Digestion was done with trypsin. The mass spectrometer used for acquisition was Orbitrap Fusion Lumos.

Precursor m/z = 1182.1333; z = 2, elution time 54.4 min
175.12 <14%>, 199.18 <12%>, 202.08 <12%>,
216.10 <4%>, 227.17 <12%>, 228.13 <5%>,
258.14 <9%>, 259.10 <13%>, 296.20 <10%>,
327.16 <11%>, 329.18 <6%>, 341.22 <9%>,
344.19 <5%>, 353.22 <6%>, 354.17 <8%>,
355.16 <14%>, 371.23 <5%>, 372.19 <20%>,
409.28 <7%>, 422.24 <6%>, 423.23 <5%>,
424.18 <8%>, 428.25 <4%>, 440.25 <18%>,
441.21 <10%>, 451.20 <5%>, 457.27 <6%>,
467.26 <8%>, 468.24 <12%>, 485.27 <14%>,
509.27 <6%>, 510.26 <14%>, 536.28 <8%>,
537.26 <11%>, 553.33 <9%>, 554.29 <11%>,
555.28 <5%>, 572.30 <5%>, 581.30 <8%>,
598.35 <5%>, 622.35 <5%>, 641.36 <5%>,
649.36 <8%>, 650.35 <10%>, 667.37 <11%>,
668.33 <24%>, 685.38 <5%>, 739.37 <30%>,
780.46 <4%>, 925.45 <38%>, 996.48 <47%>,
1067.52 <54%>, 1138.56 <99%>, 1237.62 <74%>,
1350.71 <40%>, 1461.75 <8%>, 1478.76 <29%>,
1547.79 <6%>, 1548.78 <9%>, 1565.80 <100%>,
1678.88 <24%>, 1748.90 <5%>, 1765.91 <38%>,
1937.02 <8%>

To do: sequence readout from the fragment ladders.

Precursor m/z 1182.1333, charge 2+, neutral mass 2362.252 Da.

Here is the y series, read from the C-terminus and starting from water plus a proton (19.018):
y1 175.12: +156.10 = R
y3 423.23: +248.11 = possibly F + T
y4 510.26: +87.03 = S
y5 581.30: +71.04 = A
y6 668.33: +87.03 = S
y7 739.37: +71.04 = A
y8 925.45: +186.08 = W
y9 996.48: +71.03 = A
y10 1067.52: +71.04 = A
y11 1138.56: +71.04 = A
y12 1237.62: +99.06 = V
y13 1350.71: +113.09 = L/I
y14 1478.76: +128.05 = Q
y15 1565.80: +87.04 = S
y16 1678.88: +113.08 = L/I
y17 1765.91: +87.03 = S
Remaining mass between the last y ion and MH+: 597.35 = a gap of unknown composition

The b ladder begins at 1.007 (a proton) and is read from the N-terminus:
b2 227.17: +226.16 = perhaps L/I + L/I
b3 341.22: +114.05 = N
b4 428.25: +87.03 = S
b5 485.27: +57.02 = G
b6 598.35: +113.08 = L/I
b7 685.38: +87.03 = S

So far the sequence reads <gap 226.16>NSGLSLSQLVAAAWASAS<gap 248.11>R, with masses in place of the unread parts. Any L could be I.

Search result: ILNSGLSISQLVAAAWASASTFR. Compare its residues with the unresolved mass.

226.16: IL, 226.168 by calculation
248.11: TF, 248.116 by calculation
Calculated mass 2362.264 Da; observed 2362.252 Da.

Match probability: 99%
Fragment assignments: y1 at 175.12 | a2 at 199.18 | internal NS at 202.08 | internal SQ at 216.10 | b2 at 227.17 | internal LN at 228.13 | internal SGL at 258.14 | internal NSG at 259.10 | internal ISQ at 329.18 | b3 at 341.22 | internal GLSI at 371.23 | internal LNSG at 372.19 | y3 at 423.23 | b4 at 428.25 | a5 at 457.27 | b5-H2O at 467.26 | b5-NH3 at 468.24 | b5 at 485.27 | y4 at 510.26 | y5 at 581.30 | b6 at 598.35 | b7-H2O at 667.37 | y6 at 668.33 | b7 at 685.38 | y7 at 739.37 | b8-H2O at 780.46 | y8 at 925.45 | y9 at 996.48 | y10 at 1067.52 | y11 at 1138.56 | y12 at 1237.62 | y13 at 1350.71 | y14-NH3 at 1461.75 | y14 at 1478.76 | y15-H2O at 1547.79 | y15-NH3 at 1548.78 | y15 at 1565.80 | y16 at 1678.88 | y17-NH3 at 1748.90 | y17 at 1765.91